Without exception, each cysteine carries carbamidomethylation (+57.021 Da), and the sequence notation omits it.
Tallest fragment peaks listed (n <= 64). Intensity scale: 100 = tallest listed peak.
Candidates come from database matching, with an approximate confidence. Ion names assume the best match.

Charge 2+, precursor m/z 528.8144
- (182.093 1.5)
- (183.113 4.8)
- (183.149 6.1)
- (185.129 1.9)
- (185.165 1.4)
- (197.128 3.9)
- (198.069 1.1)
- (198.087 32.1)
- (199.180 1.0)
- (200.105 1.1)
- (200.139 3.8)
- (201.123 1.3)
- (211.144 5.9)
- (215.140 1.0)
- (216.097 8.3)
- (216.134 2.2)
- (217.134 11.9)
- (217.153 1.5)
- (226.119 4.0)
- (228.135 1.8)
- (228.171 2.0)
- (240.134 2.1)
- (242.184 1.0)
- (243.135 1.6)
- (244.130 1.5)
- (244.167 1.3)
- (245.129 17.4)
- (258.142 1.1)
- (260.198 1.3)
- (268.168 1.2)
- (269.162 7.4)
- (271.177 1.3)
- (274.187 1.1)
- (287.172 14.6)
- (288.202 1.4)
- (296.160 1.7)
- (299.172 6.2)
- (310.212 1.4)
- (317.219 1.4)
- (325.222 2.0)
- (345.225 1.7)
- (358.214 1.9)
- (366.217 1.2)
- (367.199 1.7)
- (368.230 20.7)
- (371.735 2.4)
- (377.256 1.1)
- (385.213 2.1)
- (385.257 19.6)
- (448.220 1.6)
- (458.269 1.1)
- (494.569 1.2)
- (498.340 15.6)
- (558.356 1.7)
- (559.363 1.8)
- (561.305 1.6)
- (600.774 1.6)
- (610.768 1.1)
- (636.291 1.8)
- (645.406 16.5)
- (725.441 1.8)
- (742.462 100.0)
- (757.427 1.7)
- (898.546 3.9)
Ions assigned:
288.202  y2
385.257  y3
498.340  y4
645.406  y5
742.462  y6
371.735  y6^2
898.546  y8
216.097  b3
271.177  y2-NH3
368.230  y3-NH3
725.441  y6-NH3
198.087  b3-H2O
183.149  int IP-CO
197.128  int VP
211.144  int IP
217.134  int PF-CO
226.119  int SGV-H2O
244.130  int SGV
245.129  int PF
358.214  int PFI
Candidates:
1. ASGVPFIPLR	0.99
Formula: C50H81N13O12 | Theoretical neutral mass: 1055.6128 Da | Precursor mass error: +1.4 ppm | Matched intensity: 74% | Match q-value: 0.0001

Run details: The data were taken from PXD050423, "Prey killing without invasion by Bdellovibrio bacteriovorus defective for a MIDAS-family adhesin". Urea denaturation, TCEP reduction, chloroacetamide alkylation, LysC and trypsin digestion, C18 stage-tip desalting; nanoLC (C18, 120 min gradient) on Q Exactive, DDA, HCD. Sample conditions: organism: Escherichia coli prey with Bdellovibrio bacteriovorus predator; strain: B. bacteriovorus HD100 Δbd0875 on E. coli S17-1; material: empty bdelloplasts enriched by Percoll gradient; genotype: predator deletion of bd0875 (MIDAS adhesin). Digestion was done with trypsin. Acquisition details: instrument Q Exactive, fragmentation HCD.